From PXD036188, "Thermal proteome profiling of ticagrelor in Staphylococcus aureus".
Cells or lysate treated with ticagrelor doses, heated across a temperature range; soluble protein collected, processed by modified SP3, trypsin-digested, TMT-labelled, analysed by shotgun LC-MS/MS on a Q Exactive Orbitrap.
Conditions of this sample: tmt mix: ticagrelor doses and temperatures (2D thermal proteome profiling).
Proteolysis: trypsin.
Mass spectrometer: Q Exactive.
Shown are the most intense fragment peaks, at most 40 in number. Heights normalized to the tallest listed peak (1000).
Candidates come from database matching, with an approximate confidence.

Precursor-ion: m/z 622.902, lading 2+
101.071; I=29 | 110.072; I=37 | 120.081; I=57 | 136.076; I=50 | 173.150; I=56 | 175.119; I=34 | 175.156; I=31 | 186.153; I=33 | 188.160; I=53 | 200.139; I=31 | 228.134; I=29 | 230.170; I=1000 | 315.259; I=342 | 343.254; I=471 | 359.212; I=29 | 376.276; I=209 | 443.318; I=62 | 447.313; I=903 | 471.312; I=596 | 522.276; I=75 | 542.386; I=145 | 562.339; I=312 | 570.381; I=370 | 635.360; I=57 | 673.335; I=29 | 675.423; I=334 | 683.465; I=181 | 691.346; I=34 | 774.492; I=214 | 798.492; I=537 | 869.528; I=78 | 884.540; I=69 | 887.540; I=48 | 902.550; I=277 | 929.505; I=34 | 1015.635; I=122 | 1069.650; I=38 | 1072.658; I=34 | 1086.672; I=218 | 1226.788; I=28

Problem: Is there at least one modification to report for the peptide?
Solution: Yes, report a TMT 6/10/11-plex tag on the N-terminus and a TMT 6/10/11-plex tag on K7.

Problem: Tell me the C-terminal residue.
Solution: Residue: lysine (K).

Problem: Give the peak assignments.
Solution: 101.071 = Imm-Q, 200.139 = int(QV-CO), 228.134 = int(QV), 230.170 = tag ion, 315.259 = a1, 343.254 = b1, 376.276 = y1, 443.318 = a2, 447.313 = y2, 471.312 = b2, 542.386 = a3, 562.339 = y3, 570.381 = b3, 675.423 = y4, 683.465 = b4, 774.492 = y5, 798.492 = b5, 869.528 = b6, 884.540 = y6-H2O, 902.550 = y6

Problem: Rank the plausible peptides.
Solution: [TMT6plex]-IQVIDAK[TMT6plex] (0.99)

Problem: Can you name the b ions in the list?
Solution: b1, b2, b3, b4, b5 and b6.

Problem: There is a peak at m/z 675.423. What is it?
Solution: m/z 675.423 is y4: the last 4 residues (IDAK), charge 1+.

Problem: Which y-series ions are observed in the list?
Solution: y1, y2, y3, y4, y5 and y6.

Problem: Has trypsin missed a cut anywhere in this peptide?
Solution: No missed sites.